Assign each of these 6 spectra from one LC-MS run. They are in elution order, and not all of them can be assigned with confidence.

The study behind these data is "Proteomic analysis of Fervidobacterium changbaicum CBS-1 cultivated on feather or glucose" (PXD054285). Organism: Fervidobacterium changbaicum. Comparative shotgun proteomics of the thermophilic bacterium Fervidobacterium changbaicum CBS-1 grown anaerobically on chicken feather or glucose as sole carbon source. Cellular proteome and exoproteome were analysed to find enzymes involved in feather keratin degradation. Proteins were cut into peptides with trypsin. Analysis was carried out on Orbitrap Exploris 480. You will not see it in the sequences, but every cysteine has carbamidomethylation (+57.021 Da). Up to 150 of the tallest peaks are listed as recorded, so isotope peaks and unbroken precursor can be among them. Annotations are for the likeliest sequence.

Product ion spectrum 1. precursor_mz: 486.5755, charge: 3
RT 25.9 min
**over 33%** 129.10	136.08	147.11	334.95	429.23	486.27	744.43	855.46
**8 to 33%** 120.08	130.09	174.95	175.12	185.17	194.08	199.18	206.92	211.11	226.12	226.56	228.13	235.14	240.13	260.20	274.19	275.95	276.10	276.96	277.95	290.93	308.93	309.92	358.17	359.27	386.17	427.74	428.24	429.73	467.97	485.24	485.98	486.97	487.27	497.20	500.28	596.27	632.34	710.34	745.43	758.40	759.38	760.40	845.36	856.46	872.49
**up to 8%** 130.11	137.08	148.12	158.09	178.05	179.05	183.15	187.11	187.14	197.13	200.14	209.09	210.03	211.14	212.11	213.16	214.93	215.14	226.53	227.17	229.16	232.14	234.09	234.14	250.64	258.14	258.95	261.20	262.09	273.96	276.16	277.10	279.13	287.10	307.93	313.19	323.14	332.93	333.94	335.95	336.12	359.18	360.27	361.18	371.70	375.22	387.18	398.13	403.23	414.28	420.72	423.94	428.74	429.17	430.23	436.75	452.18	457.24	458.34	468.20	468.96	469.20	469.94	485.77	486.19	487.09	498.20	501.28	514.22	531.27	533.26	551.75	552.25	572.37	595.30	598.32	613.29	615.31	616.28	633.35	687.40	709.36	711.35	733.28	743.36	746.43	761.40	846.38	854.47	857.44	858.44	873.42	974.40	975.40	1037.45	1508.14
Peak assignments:
175.12 → y1
274.19 → y2
403.23 → y3
500.28 → y4
250.64 → y4++
615.31 → y5
845.36 → y7
974.40 → y8
551.75 → y9++
616.28 → y10++
227.17 → b2
158.09 → y1-NH3
234.14 → b4-NH3++
711.35 → b6-NH3
199.18 → a2
501.28 → y4 13C
552.25 → y9++ 13C
975.40 → y8 13C
Candidate: LLEKEDDDPEVR
Probability correct: 90%

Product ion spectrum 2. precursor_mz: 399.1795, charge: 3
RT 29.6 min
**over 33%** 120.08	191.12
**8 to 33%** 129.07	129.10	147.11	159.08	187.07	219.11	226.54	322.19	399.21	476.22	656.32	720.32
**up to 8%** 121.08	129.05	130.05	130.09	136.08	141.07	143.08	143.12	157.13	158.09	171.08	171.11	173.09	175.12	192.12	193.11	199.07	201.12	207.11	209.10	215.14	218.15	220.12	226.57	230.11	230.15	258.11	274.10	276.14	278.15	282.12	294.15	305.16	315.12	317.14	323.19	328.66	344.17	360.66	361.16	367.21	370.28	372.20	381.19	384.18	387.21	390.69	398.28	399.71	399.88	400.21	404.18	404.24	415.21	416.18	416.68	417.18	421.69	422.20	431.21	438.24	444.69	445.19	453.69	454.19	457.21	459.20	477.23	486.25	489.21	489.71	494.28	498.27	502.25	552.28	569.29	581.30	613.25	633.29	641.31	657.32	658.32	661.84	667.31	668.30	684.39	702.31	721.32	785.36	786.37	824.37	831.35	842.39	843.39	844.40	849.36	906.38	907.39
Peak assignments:
147.11 → y1
294.15 → y2
431.21 → y3
502.25 → y4
633.29 → y5
317.14 → y5++
720.32 → y6
360.66 → y6++
849.36 → y7
906.38 → y8
453.69 → y8++
489.21 → y9++
219.11 → b2
129.10 → y1-H2O
130.09 → y1-NH3
230.15 → y2-CH4SO
367.21 → y3-CH4SO
438.24 → y4-CH4SO
569.29 → y5-CH4SO
656.32 → y6-CH4SO
702.31 → y6-H2O
328.66 → y6-CH4SO++
785.36 → y7-CH4SO
831.35 → y7-H2O
416.18 → y7-H2O++
421.69 → y8-CH4SO++
444.69 → y8-H2O++
457.21 → y9-CH4SO++
191.12 → a2
129.07 → int(AG)
159.08 → int(GE-CO)
187.07 → int(GE)
209.10 → int(AH)
258.11 → int(AGE)
274.10 → int(GES)
120.08 → imm. F
121.08 → imm. F 13C
192.12 → a2 13C
220.12 → b2 13C
361.16 → y6++ 13C
416.68 → y7-H2O++ 13C
445.19 → y8-H2O++ 13C
454.19 → y8++ 13C
489.71 → y9++ 13C
657.32 → y6-CH4SO 13C
658.32 → y6-CH4SO 13C2
721.32 → y6 13C
786.37 → y7-CH4SO 13C
Candidate: AFAGESMAHM[Oxidation]K
Probability correct: 60%
Not ruled out: AFAGESM[Oxidation]AHMK, probability 35%
These differ only in where the modification sits.

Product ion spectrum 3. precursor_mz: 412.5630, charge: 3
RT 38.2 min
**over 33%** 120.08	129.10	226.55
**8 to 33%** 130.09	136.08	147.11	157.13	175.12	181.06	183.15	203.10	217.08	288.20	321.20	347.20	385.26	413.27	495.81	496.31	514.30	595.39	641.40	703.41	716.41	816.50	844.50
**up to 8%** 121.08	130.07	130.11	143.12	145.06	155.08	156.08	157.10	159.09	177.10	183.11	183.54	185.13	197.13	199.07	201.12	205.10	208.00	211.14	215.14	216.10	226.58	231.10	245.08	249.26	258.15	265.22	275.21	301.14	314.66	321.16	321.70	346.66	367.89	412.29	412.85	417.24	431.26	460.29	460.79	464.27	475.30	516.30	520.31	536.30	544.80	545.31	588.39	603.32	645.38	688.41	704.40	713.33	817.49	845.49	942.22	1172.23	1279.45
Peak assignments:
175.12 → y1
347.20 → y3
475.30 → y4
588.39 → y5
703.41 → y6
816.50 → y7
516.30 → y9++
544.80 → y10++
205.10 → b2
258.15 → y2-H2O
464.27 → y8-NH3++
536.30 → y10-NH3++
177.10 → a2
120.08 → imm. F
121.08 → imm. F 13C
545.31 → y10++ 13C
817.49 → y7 13C
Candidate: FGSQLDLKATR
Probability correct: 99%

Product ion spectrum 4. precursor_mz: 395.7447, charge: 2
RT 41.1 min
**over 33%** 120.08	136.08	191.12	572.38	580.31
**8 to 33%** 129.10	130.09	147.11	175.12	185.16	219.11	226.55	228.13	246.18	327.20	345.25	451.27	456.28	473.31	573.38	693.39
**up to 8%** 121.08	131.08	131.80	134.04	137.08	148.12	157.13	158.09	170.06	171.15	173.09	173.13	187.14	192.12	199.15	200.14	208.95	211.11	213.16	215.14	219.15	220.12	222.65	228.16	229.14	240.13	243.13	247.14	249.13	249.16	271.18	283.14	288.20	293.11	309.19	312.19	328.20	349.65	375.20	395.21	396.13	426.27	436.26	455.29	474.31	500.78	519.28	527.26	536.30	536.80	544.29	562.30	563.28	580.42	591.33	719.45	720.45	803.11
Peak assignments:
147.11 → y1
246.18 → y2
345.25 → y3
473.31 → y4
572.38 → y5
719.45 → y6
219.11 → b2
129.10 → y1-H2O
130.09 → y1-NH3
455.29 → y4-H2O
456.28 → y4-NH3
191.12 → a2
171.15 → int(VV-CO)
199.15 → int(VV)
200.14 → int(VQ-CO)
219.15 → int(FV-CO)
228.13 → int(VQ)
247.14 → int(FV)
327.20 → int(VQV)
375.20 → int(FVQ)
426.27 → int(VQVV)
120.08 → imm. F
121.08 → imm. F 13C
148.12 → y1 13C
192.12 → a2 13C
220.12 → b2 13C
229.14 → int(VQ) 13C
328.20 → int(VQV) 13C
474.31 → y4 13C
573.38 → y5 13C
720.45 → y6 13C
Candidate: AFVQVVK
Probability correct: 99%

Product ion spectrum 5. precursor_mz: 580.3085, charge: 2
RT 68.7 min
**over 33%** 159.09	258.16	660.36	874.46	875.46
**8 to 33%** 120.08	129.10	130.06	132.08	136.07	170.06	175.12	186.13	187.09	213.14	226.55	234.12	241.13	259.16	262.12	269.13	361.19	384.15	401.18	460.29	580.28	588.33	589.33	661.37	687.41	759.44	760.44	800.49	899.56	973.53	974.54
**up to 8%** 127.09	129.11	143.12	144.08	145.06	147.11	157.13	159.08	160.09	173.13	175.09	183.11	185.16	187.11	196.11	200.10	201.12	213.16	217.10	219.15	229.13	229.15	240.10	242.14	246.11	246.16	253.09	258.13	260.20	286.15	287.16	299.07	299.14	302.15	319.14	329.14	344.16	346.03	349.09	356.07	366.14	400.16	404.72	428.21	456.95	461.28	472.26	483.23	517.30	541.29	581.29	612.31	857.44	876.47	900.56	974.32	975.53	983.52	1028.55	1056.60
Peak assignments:
175.12 → y1
246.16 → y2
460.29 → y4
589.33 → y5
660.36 → y6
759.44 → y7
874.46 → y8
973.53 → y9
286.15 → b2
401.18 → b3
229.13 → y2-NH3
857.44 → y8-NH3
258.16 → a2
129.11 → imm. R
159.09 → imm. W
160.09 → imm. W 13C
259.16 → a2 13C
461.28 → y4 13C
661.37 → y6 13C
760.44 → y7 13C
875.46 → y8 13C
876.47 → y8 13C2
974.54 → y9 13C
975.53 → y9 13C2
Candidate: WVDVAETLAR
Probability correct: 99%

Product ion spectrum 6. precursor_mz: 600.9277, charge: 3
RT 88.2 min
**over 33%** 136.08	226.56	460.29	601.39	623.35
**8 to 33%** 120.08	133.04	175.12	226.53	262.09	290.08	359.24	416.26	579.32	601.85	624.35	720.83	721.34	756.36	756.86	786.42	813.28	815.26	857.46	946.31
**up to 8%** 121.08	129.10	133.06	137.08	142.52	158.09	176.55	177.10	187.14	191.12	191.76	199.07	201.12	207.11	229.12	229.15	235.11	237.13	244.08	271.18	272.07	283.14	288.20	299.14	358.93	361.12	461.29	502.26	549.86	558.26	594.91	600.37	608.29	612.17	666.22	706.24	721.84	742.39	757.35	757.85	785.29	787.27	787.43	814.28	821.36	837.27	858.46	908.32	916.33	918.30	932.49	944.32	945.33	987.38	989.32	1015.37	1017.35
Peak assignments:
175.12 → y1
288.20 → y2
359.24 → y3
460.29 → y4
623.35 → y5
786.42 → y6
857.46 → y7
720.83 → y12++
756.36 → y13++
290.08 → b2
361.12 → b3
666.22 → b6
813.28 → b7
944.32 → b8
1015.37 → b9
158.09 → y1-NH3
271.18 → y2-NH3
272.07 → b2-H2O
133.04 → a1
262.09 → a2
785.29 → a7
916.33 → a8
594.91 → precursor-H2O+++
207.11 → int(AY-CO)
235.11 → int(AY)
120.08 → imm. F
136.08 → imm. Y
121.08 → imm. F 13C
137.08 → imm. Y 13C
461.29 → y4 13C
624.35 → y5 13C
721.34 → y12++ 13C
721.84 → y12++ 13C2
756.86 → y13++ 13C
757.35 → y13++ 13C2
757.85 → y13++ 13C3
787.43 → y6 13C
814.28 → b7 13C
858.46 → y7 13C
Candidate: CEAPEGFMAYYTALR + a sodium ion in place of a proton (+21.982 Da) (site open)
Probability correct: 90%